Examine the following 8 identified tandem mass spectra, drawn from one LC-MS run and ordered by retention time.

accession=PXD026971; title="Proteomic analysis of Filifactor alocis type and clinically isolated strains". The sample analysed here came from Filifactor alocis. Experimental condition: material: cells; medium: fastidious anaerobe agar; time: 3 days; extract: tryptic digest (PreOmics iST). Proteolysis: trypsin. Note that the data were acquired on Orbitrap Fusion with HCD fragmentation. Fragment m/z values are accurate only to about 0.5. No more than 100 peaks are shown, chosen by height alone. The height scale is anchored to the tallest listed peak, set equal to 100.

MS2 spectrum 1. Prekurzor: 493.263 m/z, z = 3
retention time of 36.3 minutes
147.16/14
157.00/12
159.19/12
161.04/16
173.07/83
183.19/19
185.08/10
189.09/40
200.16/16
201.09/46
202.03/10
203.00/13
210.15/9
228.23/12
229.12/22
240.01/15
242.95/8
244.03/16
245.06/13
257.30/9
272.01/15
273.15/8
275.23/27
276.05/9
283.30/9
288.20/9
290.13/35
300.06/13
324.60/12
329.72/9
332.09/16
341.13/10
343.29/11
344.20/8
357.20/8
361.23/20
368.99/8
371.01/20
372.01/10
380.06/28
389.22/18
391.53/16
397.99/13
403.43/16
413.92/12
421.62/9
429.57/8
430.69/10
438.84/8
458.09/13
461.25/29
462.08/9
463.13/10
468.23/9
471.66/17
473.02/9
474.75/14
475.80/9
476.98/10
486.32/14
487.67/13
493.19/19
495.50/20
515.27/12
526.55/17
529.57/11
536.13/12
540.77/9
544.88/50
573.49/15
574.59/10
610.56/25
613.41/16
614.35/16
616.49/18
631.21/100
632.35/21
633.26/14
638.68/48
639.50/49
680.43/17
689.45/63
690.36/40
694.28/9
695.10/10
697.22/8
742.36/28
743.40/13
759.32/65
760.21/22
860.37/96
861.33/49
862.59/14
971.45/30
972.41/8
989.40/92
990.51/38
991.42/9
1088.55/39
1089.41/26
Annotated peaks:
m/z 631.21: y6
m/z 860.37: y8
m/z 989.40: y9
m/z 173.07: a2
m/z 759.32: y7
m/z 689.45: y13^2+
m/z 544.88: y10^2+
m/z 861.33: y8 isotope
m/z 638.68: y12^2+
m/z 201.09: b2
m/z 1088.55: y10
m/z 990.51: y9 isotope
m/z 461.25: y4
m/z 380.06: y7^2+
m/z 275.23: y2
m/z 1089.41: y10 isotope
m/z 760.21: y7 isotope
m/z 632.35: y6 isotope
m/z 147.16: y1
m/z 430.69: y8^2+
m/z 462.08: y4 isotope
Best hit: VTGMVETQGLGEKK picked at isotope +1 [confident, 99%]
Calculated monoisotopic mass: 1475.7654 Da | Bond coverage: 10 of 13 | Precursor neutral mass: 1476.767 Da (M+1 peak)

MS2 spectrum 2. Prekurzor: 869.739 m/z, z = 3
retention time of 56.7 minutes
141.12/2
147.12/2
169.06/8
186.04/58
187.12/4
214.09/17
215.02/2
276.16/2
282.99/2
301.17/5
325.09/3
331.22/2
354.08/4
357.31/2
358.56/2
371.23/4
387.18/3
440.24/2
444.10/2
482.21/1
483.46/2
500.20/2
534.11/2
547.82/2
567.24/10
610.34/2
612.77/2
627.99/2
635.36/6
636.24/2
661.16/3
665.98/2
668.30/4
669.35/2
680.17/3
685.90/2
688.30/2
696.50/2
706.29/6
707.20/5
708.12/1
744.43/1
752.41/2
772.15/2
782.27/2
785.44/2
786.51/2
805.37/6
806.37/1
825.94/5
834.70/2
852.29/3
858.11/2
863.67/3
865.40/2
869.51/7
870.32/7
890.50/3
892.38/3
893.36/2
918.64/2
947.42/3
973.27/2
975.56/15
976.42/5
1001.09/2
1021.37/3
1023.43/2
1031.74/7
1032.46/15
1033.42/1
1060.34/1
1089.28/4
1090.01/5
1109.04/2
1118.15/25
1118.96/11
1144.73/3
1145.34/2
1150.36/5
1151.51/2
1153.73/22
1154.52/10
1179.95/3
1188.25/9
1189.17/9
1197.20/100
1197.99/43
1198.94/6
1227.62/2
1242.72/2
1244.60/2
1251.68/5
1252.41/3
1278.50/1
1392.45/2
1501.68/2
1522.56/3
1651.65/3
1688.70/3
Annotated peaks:
m/z 1197.20: y22^2+
m/z 186.04: a2
m/z 1118.15: y20^2+
m/z 1153.73: y21^2+
m/z 214.09: b2
m/z 1032.46: y18^2+
m/z 975.56: y17^2+
m/z 1188.25: y22-18^2+
m/z 635.36: y5
m/z 805.37: y7
m/z 706.29: y6
m/z 301.17: b3
m/z 825.94: y14^2+
m/z 1150.36: y10
m/z 890.50: y15^2+
m/z 1021.37: y9
m/z 892.38: y8
m/z 947.42: y16^2+
m/z 387.18: y3-18
m/z 276.16: y2
m/z 147.12: y1
m/z 1151.51: y10 isotope
m/z 893.36: y8 isotope
m/z 636.24: y5 isotope
m/z 806.37: y7 isotope
Best hit: NVSAGDLGLEEENKEESVATEEEK picked at isotope +1 [confident, 99%]
Calculated monoisotopic mass: 2605.1879 Da | Bond coverage: 16 of 23 | Precursor neutral mass: 2606.195 Da (M+1 peak)

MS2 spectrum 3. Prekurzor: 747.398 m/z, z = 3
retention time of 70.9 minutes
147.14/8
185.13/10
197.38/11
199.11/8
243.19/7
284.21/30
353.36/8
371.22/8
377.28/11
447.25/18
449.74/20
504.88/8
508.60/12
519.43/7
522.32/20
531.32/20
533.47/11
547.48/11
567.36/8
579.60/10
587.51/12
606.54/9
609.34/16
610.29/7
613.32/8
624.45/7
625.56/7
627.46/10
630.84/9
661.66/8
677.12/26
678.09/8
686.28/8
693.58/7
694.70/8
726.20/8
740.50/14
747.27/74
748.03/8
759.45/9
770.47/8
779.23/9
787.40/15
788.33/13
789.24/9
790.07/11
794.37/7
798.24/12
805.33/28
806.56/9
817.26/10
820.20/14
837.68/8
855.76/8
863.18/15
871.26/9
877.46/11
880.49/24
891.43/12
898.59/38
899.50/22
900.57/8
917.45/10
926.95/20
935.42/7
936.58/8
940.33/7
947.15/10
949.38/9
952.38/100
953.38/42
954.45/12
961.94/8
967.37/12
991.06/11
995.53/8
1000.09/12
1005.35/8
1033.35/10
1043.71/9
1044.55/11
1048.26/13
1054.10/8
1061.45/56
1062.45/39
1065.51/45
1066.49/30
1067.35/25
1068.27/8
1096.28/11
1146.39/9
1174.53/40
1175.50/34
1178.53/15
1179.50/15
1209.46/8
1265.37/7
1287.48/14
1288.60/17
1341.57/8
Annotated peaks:
m/z 952.38: y7
m/z 1061.45: b10
m/z 1065.51: y8
m/z 953.38: y7 isotope
m/z 1174.53: b11
m/z 1062.45: b10 isotope
m/z 898.59: b9
m/z 1175.50: b11 isotope
m/z 1066.49: y8 isotope
m/z 284.21: y2
m/z 805.33: y6
m/z 677.12: y5
m/z 899.50: b9 isotope
m/z 449.74: b9^2+
m/z 447.25: y3
m/z 609.34: b6-18
m/z 787.40: y6-18
m/z 1178.53: y9
m/z 740.50: b7
m/z 533.47: y8^2+
m/z 627.46: b6
m/z 871.26: y15^2+
m/z 1341.57: y10
m/z 678.09: y5 isotope
m/z 147.14: y1
m/z 371.22: b3
Best hit: KLEQAGIGTYILFQETYHK picked at isotope +1 [confident, 99%]
Calculated monoisotopic mass: 2238.1685 Da | Bond coverage: 13 of 18 | Precursor neutral mass: 2239.172 Da (M+1 peak)

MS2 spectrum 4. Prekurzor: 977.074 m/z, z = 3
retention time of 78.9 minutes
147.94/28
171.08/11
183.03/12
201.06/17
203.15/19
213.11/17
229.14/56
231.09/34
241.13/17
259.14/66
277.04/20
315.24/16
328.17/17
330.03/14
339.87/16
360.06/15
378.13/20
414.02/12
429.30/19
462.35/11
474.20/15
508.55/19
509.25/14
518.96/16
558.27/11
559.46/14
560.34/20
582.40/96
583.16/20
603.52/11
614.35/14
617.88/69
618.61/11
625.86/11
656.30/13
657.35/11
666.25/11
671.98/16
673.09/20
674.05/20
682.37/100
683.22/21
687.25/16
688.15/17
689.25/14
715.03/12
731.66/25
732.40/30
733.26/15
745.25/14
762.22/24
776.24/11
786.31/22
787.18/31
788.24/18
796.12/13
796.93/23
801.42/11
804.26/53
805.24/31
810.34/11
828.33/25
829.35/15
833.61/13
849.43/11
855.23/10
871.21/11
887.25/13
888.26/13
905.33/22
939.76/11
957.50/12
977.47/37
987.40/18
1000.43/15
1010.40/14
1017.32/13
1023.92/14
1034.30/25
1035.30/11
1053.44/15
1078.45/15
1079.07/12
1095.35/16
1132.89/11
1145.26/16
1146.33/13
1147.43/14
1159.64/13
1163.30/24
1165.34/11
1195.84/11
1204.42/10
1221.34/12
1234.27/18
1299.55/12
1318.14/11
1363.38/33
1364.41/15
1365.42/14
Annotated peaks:
m/z 682.37: b12^2+
m/z 582.40: b10^2+
m/z 617.88: b11^2+
m/z 804.26: b7
m/z 1363.38: b12
m/z 805.24: b7 isotope
m/z 787.18: b14-18^2+ or b7-17
m/z 147.94: y1
m/z 1034.30: b9
m/z 731.66: b13^2+
m/z 1163.30: b10
m/z 905.33: b8
m/z 378.13: y3
m/z 277.04: y2
m/z 688.15: b6-17
m/z 360.06: y3-18
m/z 1364.41: b12 isotope
m/z 1010.40: y9
m/z 888.26: b8-17
m/z 887.25: b8-18
m/z 1017.32: b9-17
m/z 1221.34: y11-17
m/z 776.24: a7
m/z 666.25: y6
m/z 1035.30: b9 isotope
Best hit: QGEM[Oxidation]NEVTEEAEVEVVEENTSNSTEE picked at isotope +1 [confident, 98%]
Calculated monoisotopic mass: 2927.1986 Da | Bond coverage: 12 of 25 | Precursor neutral mass: 2928.200 Da (M+1 peak)

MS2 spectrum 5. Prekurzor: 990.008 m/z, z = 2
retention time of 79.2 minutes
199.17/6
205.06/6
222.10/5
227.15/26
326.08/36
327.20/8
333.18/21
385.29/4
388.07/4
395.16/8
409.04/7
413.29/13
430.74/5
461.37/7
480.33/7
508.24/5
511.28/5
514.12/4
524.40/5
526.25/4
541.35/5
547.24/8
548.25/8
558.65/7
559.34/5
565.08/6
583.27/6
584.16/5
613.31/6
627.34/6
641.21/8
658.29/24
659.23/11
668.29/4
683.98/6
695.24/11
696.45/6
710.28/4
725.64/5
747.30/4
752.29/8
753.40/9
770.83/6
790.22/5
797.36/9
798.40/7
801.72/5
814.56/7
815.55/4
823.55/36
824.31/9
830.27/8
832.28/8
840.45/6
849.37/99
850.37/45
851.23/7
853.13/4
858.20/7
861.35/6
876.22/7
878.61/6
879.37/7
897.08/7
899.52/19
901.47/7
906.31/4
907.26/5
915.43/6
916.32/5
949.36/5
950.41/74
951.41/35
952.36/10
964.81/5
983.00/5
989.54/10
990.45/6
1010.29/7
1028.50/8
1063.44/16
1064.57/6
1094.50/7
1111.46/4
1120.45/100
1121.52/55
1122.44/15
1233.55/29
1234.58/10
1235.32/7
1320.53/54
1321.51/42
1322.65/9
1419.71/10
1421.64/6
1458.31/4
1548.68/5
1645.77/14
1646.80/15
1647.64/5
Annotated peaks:
m/z 1120.45: y11
m/z 849.37: y8
m/z 950.41: y9
m/z 1121.52: y11 isotope
m/z 1320.53: y13
m/z 850.37: y8 isotope
m/z 1321.51: y13 isotope
m/z 823.55: y16^2+
m/z 951.41: y9 isotope
m/z 1233.55: y12
m/z 658.29: b6
m/z 333.18: b3
m/z 1063.44: y10
m/z 1646.80: y16 isotope
m/z 1645.77: y16
m/z 695.24: y6
m/z 659.23: b6 isotope
m/z 1234.58: y12 isotope
m/z 1419.71: y14
m/z 548.25: y5
m/z 1028.50: b10
m/z 752.29: y7
m/z 641.21: b6-17
m/z 832.28: y8-17
m/z 830.27: a8
m/z 840.45: b8-18
m/z 205.06: b2
m/z 1064.57: y10 isotope
m/z 915.43: b9
m/z 1548.68: y15
m/z 710.28: y14^2+
m/z 1111.46: b11-18
Best hit: FGQPEVSLGITPGFSGTQR picked at isotope +1 [confident, 99%]
Calculated monoisotopic mass: 1976.9956 Da | Bond coverage: 13 of 18 | Precursor neutral mass: 1978.001 Da (M+1 peak)

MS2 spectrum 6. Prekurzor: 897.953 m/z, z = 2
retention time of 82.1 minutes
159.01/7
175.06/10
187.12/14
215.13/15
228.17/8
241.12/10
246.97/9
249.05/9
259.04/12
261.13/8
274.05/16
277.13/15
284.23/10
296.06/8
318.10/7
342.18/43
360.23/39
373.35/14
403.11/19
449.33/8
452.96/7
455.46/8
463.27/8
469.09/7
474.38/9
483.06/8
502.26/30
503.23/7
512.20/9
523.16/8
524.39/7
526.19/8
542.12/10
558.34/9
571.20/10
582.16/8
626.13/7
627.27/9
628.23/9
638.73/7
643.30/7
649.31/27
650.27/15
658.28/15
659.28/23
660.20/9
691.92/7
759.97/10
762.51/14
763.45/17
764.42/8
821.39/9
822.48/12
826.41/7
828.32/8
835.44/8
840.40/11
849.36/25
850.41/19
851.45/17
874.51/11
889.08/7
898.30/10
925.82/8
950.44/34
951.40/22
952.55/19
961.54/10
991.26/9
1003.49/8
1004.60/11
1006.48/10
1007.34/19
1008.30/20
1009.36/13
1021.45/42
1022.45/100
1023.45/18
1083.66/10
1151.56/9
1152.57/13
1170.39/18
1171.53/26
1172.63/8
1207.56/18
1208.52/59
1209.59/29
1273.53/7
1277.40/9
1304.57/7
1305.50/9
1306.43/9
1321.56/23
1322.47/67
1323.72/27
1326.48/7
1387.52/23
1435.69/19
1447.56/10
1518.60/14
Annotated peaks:
m/z 342.18: b3-18
m/z 1021.45: y9
m/z 360.23: b3
m/z 950.44: y8
m/z 502.26: y4
m/z 649.31: y5
m/z 849.36: y7
m/z 1321.56: y12
m/z 951.40: y8 isotope
m/z 403.11: y3
m/z 1207.56: y11
m/z 274.05: y2
m/z 650.27: y5 isotope
m/z 762.51: y6
m/z 259.04: b2
m/z 627.27: b6-17
m/z 1003.49: y9-18
m/z 503.23: y4 isotope
m/z 1304.57: y12-17
m/z 626.13: b6-18
m/z 826.41: b8-18
Best hit: EETLNGEATSLFVERV picked at isotope +1 [probable, 90%]; EETLN[Deamidated]GEATSLFVERV [unlikely, 10%]
Calculated monoisotopic mass: 1792.8843 Da | Bond coverage: 12 of 15 | Precursor neutral mass: 1793.891 Da (M+1 peak)

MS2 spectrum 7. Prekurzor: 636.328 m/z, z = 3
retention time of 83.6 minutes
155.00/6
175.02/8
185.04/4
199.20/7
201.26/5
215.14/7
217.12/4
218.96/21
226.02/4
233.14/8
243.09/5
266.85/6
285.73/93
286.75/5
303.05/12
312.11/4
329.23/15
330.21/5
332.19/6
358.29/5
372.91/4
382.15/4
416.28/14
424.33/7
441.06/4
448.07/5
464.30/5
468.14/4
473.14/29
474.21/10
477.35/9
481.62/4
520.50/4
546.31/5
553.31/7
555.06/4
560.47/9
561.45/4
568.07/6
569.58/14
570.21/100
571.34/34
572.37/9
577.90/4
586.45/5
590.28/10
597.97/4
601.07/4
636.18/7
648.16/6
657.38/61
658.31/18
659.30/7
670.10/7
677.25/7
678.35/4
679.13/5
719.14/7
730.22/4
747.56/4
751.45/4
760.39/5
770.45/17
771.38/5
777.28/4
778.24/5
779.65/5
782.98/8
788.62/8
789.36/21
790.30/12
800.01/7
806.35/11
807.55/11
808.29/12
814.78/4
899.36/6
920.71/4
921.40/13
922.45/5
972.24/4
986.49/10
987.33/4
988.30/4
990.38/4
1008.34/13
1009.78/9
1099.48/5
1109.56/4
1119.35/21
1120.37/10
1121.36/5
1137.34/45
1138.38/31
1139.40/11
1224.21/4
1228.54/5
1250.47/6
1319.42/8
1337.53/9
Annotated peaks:
m/z 570.21: y6
m/z 285.73: y6^2+
m/z 657.38: y7
m/z 571.34: y6 isotope
m/z 473.14: y5
m/z 789.36: b7-18
m/z 658.31: y7 isotope
m/z 770.45: y8
m/z 329.23: y7^2+
m/z 416.28: y4
m/z 790.30: b7-18 isotope
m/z 303.05: y3 or a3
m/z 807.55: b7
m/z 986.49: y10
m/z 474.21: y5 isotope
m/z 788.62: y15^2+
m/z 175.02: y1
m/z 553.31: y6-17
m/z 899.36: y9
m/z 1228.54: y12
m/z 1099.48: y11
m/z 771.38: y8 isotope
m/z 987.33: y10 isotope
Best hit: C[Carbamidomethyl]GLPLHELSEISPGLAGR picked at isotope +1 [probable, 90%]
Calculated monoisotopic mass: 1904.9778 Da | Bond coverage: 11 of 17 | Precursor neutral mass: 1905.962 Da (M+1 peak)

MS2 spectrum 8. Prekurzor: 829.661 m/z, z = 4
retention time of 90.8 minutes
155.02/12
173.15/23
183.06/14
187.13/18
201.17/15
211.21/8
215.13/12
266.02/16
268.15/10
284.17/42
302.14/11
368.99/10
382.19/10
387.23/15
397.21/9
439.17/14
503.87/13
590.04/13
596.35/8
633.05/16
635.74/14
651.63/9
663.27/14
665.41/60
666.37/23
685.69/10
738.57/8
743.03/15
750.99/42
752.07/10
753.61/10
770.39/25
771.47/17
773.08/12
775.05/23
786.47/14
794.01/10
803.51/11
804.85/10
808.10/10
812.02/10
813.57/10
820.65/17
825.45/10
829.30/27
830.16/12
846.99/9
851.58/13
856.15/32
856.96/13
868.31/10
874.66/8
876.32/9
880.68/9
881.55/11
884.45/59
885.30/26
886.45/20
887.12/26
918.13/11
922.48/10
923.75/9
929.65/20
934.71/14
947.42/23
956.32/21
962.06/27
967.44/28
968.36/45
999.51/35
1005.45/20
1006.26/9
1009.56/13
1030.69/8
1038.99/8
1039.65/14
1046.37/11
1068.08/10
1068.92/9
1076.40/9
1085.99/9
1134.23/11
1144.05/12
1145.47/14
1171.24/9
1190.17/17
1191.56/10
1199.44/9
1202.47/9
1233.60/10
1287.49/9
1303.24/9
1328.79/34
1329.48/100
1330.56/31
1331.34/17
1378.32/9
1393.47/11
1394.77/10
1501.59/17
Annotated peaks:
m/z 665.41: y11^2+
m/z 884.45: y16^2+
m/z 284.17: b3-18
m/z 750.99: y13^2+
m/z 1328.79: y24^2+
m/z 856.15: y15^2+
m/z 770.39: y6
m/z 173.15: a2
m/z 201.17: b2
m/z 183.06: b2-18
m/z 1145.47: y9
m/z 851.58: b16^2+
m/z 1134.23: b22-18^2+ or y20-18^2+
m/z 302.14: b3
m/z 397.21: b4-18
m/z 1030.69: y8 or b10
Best hit: LSTLNEGDSLRDFVGPLGNPSDFIHEDIEK picked at isotope +1 [probable, 90%]; LSTLN[Deamidated]EGDSLRDFVGPLGNPSDFIHEDIEK [unlikely, 10%]
Calculated monoisotopic mass: 3313.6103 Da | Bond coverage: 10 of 29 | Precursor neutral mass: 3314.615 Da (M+1 peak)